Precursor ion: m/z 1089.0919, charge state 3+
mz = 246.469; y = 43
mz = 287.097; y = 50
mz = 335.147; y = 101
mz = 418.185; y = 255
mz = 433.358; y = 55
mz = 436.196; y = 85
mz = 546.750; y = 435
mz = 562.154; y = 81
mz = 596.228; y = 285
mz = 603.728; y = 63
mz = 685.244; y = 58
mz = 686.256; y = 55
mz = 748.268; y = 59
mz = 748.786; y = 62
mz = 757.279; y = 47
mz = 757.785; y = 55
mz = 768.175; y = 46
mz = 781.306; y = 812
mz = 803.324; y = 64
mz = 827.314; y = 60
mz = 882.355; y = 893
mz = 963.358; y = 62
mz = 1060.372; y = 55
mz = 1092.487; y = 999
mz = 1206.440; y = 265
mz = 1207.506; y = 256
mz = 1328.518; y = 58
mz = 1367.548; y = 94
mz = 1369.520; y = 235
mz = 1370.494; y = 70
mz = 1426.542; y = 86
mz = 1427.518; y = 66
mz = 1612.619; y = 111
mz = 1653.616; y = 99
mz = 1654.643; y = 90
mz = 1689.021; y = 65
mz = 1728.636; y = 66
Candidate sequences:
1. TC(cam)RPC(cam)QC(cam)NEYGSVDGNC(cam)DPITGQC(cam)TC(cam)R (0.99)
Calculated mass: 3264.2570 Da; Bonds covered: 16 of 26; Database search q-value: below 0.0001; Precursor neutral mass: 3264.254 Da
Ion assignments:
287.097 → internal DGN
335.147 → y_2
418.185 → b_3
436.196 → y_3
546.750 → y_9²⁺
596.228 → y_4
603.728 → b_9²⁺
748.268 → b_12-H2O²⁺
757.279 → b_12²⁺
757.785 → b_12²⁺+i
781.306 → y_6
803.324 → b_6
827.314 → y_14²⁺
882.355 → y_7
963.358 → b_7
1060.372 → b_8-NH3
1092.487 → y_9
1206.440 → b_9
1207.506 → y_10
1367.548 → y_11
1369.520 → b_10
1426.542 → b_11
1612.619 → b_13
1653.616 → y_14

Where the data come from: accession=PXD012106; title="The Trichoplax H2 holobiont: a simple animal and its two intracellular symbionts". The sample was sourced from Trichoplax sp. H2. Sample details: material: whole animals. Proteins were proteolysed with trypsin. Setup: Q Exactive, HCD.